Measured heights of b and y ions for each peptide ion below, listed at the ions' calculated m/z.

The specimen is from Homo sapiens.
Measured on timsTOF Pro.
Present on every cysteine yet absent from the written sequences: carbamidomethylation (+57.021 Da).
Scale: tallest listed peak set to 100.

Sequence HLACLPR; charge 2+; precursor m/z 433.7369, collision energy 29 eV
251.150	100	b2
272.172	98	y2
385.256	27	y3
482.218	44	b4
545.286	64	y4
616.324	51	y5
729.408	64	y6

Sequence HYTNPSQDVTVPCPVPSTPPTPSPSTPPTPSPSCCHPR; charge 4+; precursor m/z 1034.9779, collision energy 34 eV
613.273	57	b5
621.791	100	b11++
696.811	34	y12++
750.333	37	b13++
798.859	44	b14++
848.393	28	b15++
943.390	3	b8
981.943	34	y18++
1078.996	38	y20++
1143.506	36	b10
1221.562	5	y23++
1242.575	26	b11
1319.623	18	y25++
1392.615	15	y12
1399.638	22	y26++
1448.165	46	y27++

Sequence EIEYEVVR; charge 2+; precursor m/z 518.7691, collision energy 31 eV
373.256	100	y3
502.298	61	y4
665.362	91	y5
794.404	71	y6
907.488	39	y7

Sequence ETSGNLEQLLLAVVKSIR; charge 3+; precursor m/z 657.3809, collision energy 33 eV
301.703	55	y5++
556.382	55	y10++
602.398	43	y5
684.932	100	y12++
701.467	82	y6
772.504	56	y7
885.588	50	y8
998.672	74	y9
1111.756	45	y10

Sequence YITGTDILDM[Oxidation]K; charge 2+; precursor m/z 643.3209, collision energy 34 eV
277.155	51	b2
409.175	57	y3
522.259	89	y4
635.343	40	y5
651.298	62	b6
750.370	43	y6
851.418	70	y7
908.439	59	y8
992.494	37	b9
1009.487	100	y9
1122.571	38	y10

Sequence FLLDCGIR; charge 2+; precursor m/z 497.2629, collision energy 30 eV
345.224	61	y3
505.255	65	y4
620.282	45	y5
733.366	100	y6
846.450	57	y7

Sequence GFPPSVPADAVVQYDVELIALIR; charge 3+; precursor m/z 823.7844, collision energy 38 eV
472.324	96	y4
585.303	79	b6
585.408	48	y5
666.880	92	y11++
682.356	66	b7
698.492	9	y6
827.535	92	y7
926.603	52	y8
939.457	84	b10
1038.526	100	b11
1204.694	9	y10
1265.652	10	b13
1332.752	45	y11

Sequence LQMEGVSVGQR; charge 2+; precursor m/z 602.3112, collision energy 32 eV
360.199	22	y3
459.267	100	y4
546.299	36	y5
559.254	57	b5
645.368	67	y6
702.389	73	y7
831.432	52	y8
962.472	83	y9

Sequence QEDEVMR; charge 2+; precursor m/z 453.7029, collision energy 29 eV
306.159	100	y2
405.228	36	y3
534.270	72	y4
649.297	40	y5
778.340	20	y6

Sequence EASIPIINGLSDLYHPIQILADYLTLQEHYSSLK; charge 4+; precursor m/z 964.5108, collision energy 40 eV
498.256	61	b5
603.312	100	y10++
798.899	97	y13++
860.949	86	b16++
863.426	80	y7
991.484	85	y8
1095.604	67	b11
1205.616	70	y10

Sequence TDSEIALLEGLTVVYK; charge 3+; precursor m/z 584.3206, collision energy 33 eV
409.245	72	y3
546.241	48	b5
617.278	51	b6
730.362	56	b7
779.466	100	y7
908.509	45	y8
1021.593	52	y9
1205.714	94	y11